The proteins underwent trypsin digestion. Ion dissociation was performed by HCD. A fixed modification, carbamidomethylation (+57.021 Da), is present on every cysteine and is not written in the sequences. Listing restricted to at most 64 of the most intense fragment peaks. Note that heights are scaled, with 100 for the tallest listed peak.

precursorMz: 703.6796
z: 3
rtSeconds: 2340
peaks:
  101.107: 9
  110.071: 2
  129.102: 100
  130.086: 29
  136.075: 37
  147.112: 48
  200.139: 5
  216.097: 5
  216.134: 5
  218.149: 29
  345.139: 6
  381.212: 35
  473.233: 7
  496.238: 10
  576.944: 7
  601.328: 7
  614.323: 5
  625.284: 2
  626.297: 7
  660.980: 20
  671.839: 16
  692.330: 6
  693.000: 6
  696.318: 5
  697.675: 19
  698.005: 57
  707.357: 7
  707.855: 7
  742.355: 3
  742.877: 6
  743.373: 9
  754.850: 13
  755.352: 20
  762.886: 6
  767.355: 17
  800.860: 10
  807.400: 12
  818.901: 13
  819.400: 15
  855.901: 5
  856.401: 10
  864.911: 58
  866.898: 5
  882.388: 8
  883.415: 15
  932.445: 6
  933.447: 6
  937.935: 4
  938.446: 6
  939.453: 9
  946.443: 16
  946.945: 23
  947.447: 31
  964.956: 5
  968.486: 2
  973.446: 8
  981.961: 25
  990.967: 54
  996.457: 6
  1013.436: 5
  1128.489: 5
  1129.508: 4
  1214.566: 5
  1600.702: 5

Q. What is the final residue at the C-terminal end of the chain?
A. Lysine [K].

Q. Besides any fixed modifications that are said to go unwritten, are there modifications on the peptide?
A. No.

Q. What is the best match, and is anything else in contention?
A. {"KSQEKPREIMDAAEDYAK": "99%"}

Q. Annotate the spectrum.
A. 101.107 [a1], 129.102 [y1-H2O], 130.086 [y1-NH3], 136.075 [Imm-Y], 147.112 [y1], 200.139 [y2-H2O], 216.097 [SQ internal], 216.134 [b2], 218.149 [y2], 345.139 [SQE internal], 381.212 [y3], 473.233 [b4], 496.238 [y4], 601.328 [b5], 614.323 [b10²⁺], 625.284 [y5], 660.980 [y17³⁺], 671.839 [b11²⁺], 696.318 [y6], 697.675 [p-H2O³⁺], 698.005 [p-NH3³⁺], 707.357 [b12²⁺], 707.855 [b12²⁺ isotope], 742.355 [PREIMD internal], 742.877 [b13²⁺], 743.373 [b13²⁺ isotope], 754.850 [y13²⁺], 755.352 [y13²⁺ isotope], 767.355 [y7], 807.400 [b14²⁺], 818.901 [y14²⁺], 819.400 [y14²⁺ isotope], 855.901 [b15-H2O²⁺], 856.401 [b15-NH3²⁺], 864.911 [b15²⁺], 882.388 [y8], 883.415 [y15²⁺], 937.935 [b16-NH3²⁺], 938.446 [y16-H2O²⁺], 946.443 [b16²⁺], 946.945 [b16²⁺ isotope], 947.447 [y16²⁺], 973.446 [b17-NH3²⁺], 981.961 [b17²⁺], 990.967 [y17²⁺]